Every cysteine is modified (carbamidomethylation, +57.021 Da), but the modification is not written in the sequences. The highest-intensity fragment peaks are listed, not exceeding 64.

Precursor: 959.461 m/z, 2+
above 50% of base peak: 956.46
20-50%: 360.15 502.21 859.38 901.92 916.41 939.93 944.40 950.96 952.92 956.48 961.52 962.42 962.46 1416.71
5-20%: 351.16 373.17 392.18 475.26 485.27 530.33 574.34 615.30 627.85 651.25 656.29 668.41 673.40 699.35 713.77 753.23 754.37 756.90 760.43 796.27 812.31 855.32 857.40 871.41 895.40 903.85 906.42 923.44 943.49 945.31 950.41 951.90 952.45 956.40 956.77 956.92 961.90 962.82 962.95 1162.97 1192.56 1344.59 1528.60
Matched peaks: b3 (373.17), y4 (475.26), b4 (502.21), y5 (574.34), y6 (673.40), y7 (760.43), p-NH3++ (950.96), b12 (1344.59), y13 (1416.71)
Interpretation: DKEEPQSESQSVVSNVR
ID confidence: fairly confident, 90%
Molecular formula: C77H128N24O33
Matched intensity: 18%
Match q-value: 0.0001
Order not fixed by the main ion series: D1-E3, P5-Q10, S14-R17

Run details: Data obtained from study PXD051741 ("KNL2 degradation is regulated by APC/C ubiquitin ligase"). The sample is from Arabidopsis thaliana. Enzyme: trypsin. Acquired on maXis.